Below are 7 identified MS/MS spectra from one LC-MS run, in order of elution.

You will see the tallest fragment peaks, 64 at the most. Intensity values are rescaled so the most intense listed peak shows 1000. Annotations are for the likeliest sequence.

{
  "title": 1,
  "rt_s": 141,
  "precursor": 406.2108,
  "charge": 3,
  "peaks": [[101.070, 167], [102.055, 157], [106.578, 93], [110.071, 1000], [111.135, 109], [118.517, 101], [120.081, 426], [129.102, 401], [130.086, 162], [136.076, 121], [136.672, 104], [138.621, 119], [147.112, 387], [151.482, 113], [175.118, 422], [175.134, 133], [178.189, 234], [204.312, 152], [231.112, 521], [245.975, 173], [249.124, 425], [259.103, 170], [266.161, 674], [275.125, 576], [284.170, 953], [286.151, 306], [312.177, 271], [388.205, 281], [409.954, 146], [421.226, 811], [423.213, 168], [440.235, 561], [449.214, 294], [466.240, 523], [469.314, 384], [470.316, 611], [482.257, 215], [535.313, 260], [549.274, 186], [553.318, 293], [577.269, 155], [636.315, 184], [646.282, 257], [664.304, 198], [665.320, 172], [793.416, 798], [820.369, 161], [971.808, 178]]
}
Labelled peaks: 101.070 imm(Q) | 102.055 imm(E) | 110.071 imm(H) | 136.076 imm(Y) | 175.118 y1 | 286.151 b2 | 312.177 y2 | 423.213 y3-NH3 | 440.235 y3 | 449.214 b3 | 466.240 y7++ | 549.274 a4 | 553.318 y4 | 577.269 b4 | 664.304 b5
Call: REYQSLQHR
Conf.: 99%
Not ruled out: n/a
Calculated mass: 1215.6109 Da; Cleavages seen: 7 of 8

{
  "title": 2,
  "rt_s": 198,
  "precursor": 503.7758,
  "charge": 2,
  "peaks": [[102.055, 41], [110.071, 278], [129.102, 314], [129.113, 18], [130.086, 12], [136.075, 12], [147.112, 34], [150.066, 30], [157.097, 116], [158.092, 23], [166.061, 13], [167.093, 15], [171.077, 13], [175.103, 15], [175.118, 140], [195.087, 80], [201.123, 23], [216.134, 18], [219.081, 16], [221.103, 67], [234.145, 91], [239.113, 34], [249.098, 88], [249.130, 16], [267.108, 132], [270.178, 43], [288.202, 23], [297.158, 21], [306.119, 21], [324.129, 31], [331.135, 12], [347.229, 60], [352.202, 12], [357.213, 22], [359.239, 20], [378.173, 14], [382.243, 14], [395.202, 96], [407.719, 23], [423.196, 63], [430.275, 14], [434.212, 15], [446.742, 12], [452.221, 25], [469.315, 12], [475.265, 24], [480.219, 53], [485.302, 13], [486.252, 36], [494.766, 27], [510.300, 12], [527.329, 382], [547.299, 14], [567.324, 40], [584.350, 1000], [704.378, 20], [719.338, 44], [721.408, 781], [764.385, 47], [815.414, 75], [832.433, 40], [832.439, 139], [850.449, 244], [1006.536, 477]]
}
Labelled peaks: 102.055 imm(E) | 110.071 imm(H) | 129.102 a2 | 129.113 imm(R) | 157.097 b2 | 158.092 y1-NH3 | 167.093 int(HG-CO) | 175.118 y1 | 195.087 int(HG) | 239.113 int(EH-CO) | 249.098 int(EH-H2O) | 267.108 int(EH) | 288.202 y2 | 297.158 int(GPAA) | 306.119 int(EHG-H2O) | 324.129 int(EHG) | 359.239 y3 | 395.202 a4 | 423.196 b4 | 430.275 y4 | 452.221 a5 | 475.265 y9++ | 480.219 b5 | 494.766 prec-H2O++ | 510.300 y5-NH3 | 527.329 y5 | 567.324 y6-NH3 | 584.350 y6 | 704.378 y7-NH3 | 719.338 b8 | 721.408 y7 | 832.433 b9 | 832.439 y8-H2O | 850.449 y8 | 1006.536 prec
Call: GVEHGPAAIR
Conf.: 99%
Not ruled out: n/a
Calculated mass: 1005.5356 Da; Cleavages seen: 9 of 9

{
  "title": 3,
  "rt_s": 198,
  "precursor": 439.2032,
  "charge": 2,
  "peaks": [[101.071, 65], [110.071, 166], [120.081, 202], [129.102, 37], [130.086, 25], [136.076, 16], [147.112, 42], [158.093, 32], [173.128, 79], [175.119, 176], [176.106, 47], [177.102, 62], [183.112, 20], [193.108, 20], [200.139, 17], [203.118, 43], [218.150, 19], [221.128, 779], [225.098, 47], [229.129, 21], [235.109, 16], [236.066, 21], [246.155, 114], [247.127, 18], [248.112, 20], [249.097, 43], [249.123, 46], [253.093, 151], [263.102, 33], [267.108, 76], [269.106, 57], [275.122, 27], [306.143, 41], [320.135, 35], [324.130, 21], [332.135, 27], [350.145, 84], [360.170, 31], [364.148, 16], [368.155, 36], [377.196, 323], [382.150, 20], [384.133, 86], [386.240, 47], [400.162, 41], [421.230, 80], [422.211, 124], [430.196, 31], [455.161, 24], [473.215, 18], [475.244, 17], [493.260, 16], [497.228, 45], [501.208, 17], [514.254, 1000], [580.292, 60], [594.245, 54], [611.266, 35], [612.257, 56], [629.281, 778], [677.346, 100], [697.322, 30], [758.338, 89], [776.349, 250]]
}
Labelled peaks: 110.071 imm(H) | 120.081 imm(F) | 158.093 y1-NH3 | 175.119 y1 | 221.128 a2 | 225.098 int(DH-CO) | 229.129 y2-NH3 | 235.109 int(FD-CO) | 246.155 y2 | 249.123 b2 | 253.093 int(DH) | 263.102 int(FD) | 269.106 int(HM) | 306.143 y5-H2O++ | 360.170 y3-NH3 | 364.148 b3 | 377.196 y3 | 384.133 int(DHM) | 400.162 int(FDH) | 430.196 prec-H2O++ | 473.215 a4 | 497.228 y4-NH3 | 501.208 b4 | 514.254 y4 | 611.266 y5-H2O | 612.257 y5-NH3 | 629.281 y5 | 758.338 y6-H2O | 776.349 y6
Call: TFDHMAR
Conf.: 99%
Not ruled out: n/a
Calculated mass: 876.3912 Da; Cleavages seen: 6 of 6

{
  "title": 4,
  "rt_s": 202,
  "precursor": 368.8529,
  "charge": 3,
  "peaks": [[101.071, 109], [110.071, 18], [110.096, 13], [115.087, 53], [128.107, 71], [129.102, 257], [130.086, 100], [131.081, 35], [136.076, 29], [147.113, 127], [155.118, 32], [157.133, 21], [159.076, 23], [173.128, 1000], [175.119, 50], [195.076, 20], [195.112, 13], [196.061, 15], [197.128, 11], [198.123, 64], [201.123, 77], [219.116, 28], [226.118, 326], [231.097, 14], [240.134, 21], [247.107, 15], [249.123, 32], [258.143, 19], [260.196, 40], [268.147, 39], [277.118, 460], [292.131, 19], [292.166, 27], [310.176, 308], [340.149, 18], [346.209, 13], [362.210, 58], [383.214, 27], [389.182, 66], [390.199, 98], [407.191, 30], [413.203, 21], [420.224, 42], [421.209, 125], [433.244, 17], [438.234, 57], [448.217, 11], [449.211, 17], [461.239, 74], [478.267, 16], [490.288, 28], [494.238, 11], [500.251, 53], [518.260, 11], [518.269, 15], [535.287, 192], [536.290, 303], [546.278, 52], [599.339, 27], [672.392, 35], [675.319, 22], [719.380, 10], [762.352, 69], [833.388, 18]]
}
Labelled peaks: 101.071 imm(Q) | 129.102 y1-H2O | 130.086 y1-NH3 | 147.113 y1 | 258.143 y2-NH3 | 362.210 y3 | 546.278 y5 | 675.319 y6 | 762.352 y7
Call: RWSEPSSQK
Conf.: 90%
Not ruled out: n/a
Calculated mass: 1103.5360 Da; Cleavages seen: 5 of 8

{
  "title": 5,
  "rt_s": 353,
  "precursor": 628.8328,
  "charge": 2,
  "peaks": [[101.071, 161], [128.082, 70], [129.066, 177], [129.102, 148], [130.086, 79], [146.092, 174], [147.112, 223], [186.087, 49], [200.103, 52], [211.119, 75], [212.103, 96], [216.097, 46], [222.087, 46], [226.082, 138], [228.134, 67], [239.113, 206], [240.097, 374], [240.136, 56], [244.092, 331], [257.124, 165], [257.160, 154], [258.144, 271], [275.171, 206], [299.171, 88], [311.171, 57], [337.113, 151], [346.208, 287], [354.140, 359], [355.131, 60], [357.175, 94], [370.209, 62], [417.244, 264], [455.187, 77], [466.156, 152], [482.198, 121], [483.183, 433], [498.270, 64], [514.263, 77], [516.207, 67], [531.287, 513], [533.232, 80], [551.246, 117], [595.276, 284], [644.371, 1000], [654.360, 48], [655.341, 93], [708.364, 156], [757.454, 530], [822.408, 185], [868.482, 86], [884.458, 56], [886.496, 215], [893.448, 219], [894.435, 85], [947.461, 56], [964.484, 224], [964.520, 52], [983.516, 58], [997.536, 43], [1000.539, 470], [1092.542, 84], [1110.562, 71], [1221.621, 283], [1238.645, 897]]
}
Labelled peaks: 101.071 a1 | 129.102 y1-H2O | 130.086 y1-NH3 | 147.112 y1 | 186.087 int(NA) | 200.103 int(AQ) | 216.097 int(NE-CO) | 226.082 int(NE-H2O) | 228.134 int(LN) | 239.113 b2-H2O | 240.097 b2-NH3 | 244.092 int(NE) | 257.124 b2 | 257.160 y2-H2O | 258.144 y2-NH3 | 275.171 y2 | 299.171 int(LNA) | 346.208 y3 | 354.140 b3-NH3 | 357.175 int(NEI) | 370.209 int(LNAA) | 417.244 y4 | 482.198 b4-H2O | 483.183 b4-NH3 | 514.263 y5-NH3 | 531.287 y5 | 595.276 b5-H2O | 644.371 y6 | 708.364 b6-H2O | 757.454 y7 | 822.408 b7-H2O | 868.482 y8-H2O | 886.496 y8 | 893.448 b8-H2O | 894.435 b8-NH3 | 964.484 b9-H2O | 983.516 y9-NH3 | 1000.539 y9 | 1092.542 b10-H2O
Call: QQNEILNAAQK
Conf.: 99%
Not ruled out: n/a
Calculated mass: 1255.6521 Da; Cleavages seen: 9 of 10

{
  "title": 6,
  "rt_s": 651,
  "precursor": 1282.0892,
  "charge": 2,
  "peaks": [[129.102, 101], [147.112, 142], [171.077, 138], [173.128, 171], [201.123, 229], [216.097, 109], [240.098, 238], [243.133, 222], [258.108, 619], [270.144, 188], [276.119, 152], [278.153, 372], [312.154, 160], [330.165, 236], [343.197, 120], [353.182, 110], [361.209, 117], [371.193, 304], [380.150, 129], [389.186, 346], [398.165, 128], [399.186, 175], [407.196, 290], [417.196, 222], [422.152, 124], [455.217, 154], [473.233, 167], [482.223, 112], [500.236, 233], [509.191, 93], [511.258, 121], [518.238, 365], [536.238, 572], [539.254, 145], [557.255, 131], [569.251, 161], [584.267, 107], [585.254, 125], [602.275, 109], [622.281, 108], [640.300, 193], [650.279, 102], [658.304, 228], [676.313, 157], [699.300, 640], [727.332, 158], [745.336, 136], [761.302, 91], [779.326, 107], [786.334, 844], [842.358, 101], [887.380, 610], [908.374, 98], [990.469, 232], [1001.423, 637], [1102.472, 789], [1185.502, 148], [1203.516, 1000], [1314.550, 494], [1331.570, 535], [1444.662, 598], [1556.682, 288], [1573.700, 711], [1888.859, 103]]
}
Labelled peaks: 129.102 y1-H2O | 147.112 y1 | 171.077 b2-H2O | 173.128 int(SL-CO) | 201.123 int(SL) | 216.097 int(TN) | 243.133 int(LE) | 258.108 b3-H2O | 276.119 b3 | 278.153 y2 | 312.154 int(SLE-H2O) | 330.165 int(SLE) | 343.197 int(LQT) | 371.193 b4-H2O | 389.186 y3-H2O | 407.196 y3 | 417.196 int(SSLE) | 422.152 int(YEE) | 500.236 b5-H2O | 536.238 y4 | 658.304 b7-H2O | 676.313 b7 | 699.300 y5 | 745.336 b8-H2O | 786.334 y6 | 887.380 y7 | 990.469 b10 | 1001.423 y8 | 1102.472 y9 | 1185.502 y10-H2O | 1203.516 y10 | 1314.550 y11-NH3 | 1331.570 y11 | 1444.662 y12 | 1556.682 y13-NH3 | 1573.700 y13
Call: TSSLESASNIELQTTNTSYEEMK
Conf.: 99%
Not ruled out: n/a
Calculated mass: 2562.1643 Da; Cleavages seen: 15 of 22

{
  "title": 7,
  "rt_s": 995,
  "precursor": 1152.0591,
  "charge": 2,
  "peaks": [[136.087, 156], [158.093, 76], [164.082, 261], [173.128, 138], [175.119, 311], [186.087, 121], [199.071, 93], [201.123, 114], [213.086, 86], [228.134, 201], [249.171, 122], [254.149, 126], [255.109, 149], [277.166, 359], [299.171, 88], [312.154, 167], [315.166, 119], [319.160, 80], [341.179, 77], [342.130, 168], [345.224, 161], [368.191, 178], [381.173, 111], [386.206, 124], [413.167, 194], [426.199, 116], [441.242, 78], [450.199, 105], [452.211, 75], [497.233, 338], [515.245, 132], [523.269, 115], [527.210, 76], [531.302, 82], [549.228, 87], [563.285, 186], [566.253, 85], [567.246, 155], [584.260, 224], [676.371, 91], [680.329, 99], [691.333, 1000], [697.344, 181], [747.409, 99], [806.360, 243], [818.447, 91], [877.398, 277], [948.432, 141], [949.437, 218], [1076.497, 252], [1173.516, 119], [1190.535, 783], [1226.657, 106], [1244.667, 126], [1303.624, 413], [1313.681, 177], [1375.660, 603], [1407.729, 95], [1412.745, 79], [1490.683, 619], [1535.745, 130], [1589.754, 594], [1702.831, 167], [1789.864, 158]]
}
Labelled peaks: 158.093 y1-NH3 | 173.128 int(SL-CO) | 175.119 y1 | 186.087 int(NA) | 199.071 b2-H2O | 201.123 int(SL) | 228.134 int(LN) | 299.171 int(LNA) | 312.154 b3-H2O | 315.166 int(SLN) | 345.224 y3 | 426.199 b4-H2O | 497.233 b5-H2O | 515.245 b5 | 531.302 y4 | 691.333 y5 | 697.344 b7-H2O | 806.360 y6 | 877.398 y7 | 948.432 y8 | 1076.497 y9 | 1173.516 y10-NH3 | 1190.535 y10 | 1303.624 y11
Call: ESLNASIVDAINQAADC(cam)WGIR
Conf.: 99%
Not ruled out: n/a
Calculated mass: 2302.1012 Da; Cleavages seen: 11 of 20

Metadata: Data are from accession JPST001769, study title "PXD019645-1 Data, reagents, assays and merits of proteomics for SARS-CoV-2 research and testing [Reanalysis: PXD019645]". Proteolysis: trypsin. Data were collected on Orbitrap Fusion Lumos.